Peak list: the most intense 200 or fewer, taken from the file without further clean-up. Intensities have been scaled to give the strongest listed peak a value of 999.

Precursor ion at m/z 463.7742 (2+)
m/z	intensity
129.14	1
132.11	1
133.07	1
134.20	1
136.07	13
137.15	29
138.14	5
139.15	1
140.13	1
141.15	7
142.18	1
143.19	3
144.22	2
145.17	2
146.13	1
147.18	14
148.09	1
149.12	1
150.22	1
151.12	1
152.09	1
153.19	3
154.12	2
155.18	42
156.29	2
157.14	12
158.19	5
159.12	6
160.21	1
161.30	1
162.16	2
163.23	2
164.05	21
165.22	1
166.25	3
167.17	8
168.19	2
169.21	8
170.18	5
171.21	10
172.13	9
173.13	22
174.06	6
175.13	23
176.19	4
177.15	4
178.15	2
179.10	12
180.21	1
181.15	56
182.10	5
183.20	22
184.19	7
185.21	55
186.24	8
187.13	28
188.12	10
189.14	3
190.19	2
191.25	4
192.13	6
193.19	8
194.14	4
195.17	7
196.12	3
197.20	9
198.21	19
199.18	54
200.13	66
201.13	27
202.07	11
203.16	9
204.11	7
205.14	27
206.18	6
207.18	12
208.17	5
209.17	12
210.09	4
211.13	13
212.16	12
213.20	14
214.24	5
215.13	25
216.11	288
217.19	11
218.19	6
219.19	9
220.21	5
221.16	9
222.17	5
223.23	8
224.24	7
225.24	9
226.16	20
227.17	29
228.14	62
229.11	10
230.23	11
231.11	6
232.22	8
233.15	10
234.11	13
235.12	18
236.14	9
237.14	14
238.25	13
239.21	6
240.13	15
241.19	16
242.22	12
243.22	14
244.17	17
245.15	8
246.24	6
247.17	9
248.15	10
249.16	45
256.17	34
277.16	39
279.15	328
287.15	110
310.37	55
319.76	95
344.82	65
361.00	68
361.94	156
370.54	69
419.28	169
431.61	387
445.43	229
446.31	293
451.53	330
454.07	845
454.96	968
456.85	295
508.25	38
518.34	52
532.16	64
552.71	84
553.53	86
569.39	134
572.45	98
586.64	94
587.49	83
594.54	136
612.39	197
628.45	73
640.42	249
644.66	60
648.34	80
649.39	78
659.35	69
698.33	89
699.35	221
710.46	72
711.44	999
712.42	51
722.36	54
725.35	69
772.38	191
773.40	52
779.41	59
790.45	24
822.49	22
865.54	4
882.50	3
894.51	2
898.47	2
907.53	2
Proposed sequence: SQAASILTK[Label:13C(6)15N(2)]
Assignment confidence: strong
Runners-up: none
Molecular formula: C33[13C]6H71N9[15N]2O14
Calculated monoisotopic mass: 925.5324 Da
Explained intensity: 33%
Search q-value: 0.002
Order not shown by the fragments: S1-Q2, S5-L7
Assignments: y1-H2O 137.15, y1 155.18, b2-NH3 199.18, b2 216.11, y2 256.17, b3 287.15, precursor-H2O^2 454.96, y5 569.39, y6 640.42, y7 711.44, y7 iso1 712.42, b8 772.38, b8 iso1 773.40, y8-NH3 822.49

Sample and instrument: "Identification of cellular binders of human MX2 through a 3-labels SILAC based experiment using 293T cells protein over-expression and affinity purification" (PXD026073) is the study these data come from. Sample origin: Homo sapiens. Sample conditions: strain: 293T; material: cell lysate; extract: streptavidin affinity purification. Digestion of the proteins employed trypsin. The spectra were recorded on LTQ Orbitrap Velos. Low-resolution MS/MS; allow 0.5 m/z on fragment masses.